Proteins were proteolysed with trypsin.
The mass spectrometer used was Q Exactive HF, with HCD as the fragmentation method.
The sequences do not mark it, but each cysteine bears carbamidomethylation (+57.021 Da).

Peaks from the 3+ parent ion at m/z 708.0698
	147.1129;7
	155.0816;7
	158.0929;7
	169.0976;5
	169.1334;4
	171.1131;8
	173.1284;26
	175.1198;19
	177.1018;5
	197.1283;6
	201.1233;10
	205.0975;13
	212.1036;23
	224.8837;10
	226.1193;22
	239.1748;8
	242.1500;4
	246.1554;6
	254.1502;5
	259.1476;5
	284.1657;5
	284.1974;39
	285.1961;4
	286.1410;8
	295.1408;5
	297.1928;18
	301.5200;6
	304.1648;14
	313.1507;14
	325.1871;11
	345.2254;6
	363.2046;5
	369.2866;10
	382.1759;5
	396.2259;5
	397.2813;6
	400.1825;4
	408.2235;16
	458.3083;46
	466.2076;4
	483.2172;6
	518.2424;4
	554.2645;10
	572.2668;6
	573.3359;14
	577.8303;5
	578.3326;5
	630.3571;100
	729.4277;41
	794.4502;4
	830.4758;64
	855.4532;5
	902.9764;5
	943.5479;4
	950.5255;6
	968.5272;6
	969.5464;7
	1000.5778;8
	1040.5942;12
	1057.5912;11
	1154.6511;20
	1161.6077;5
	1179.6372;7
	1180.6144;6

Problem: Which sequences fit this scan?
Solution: LGLLPQSSTAPGGITVGDLVAR
Confidence: 99%

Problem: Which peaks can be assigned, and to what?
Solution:
175.12 y1
246.16 y2
345.23 y3
458.31 y4
573.34 y5
630.36 y6
729.43 y7
830.48 y8
943.55 y9
1000.58 y10
1057.59 y11
1154.65 y12
577.83 y12^2
171.11 b2
284.20 b3
397.28 b4
1179.64 b13
158.09 y1-17
950.53 b10-18
369.29 a4
155.08 internal-PG
169.10 internal-AP
173.13 internal-TV-28
201.12 internal-TV
212.10 internal-PGG
226.12 internal-PQ
286.14 internal-GDL
295.14 internal-PQS-18
313.15 internal-PQS
325.19 internal-PGGI
400.18 internal-PQSS
572.27 internal-PQSSTA
578.33 y12^2 isotope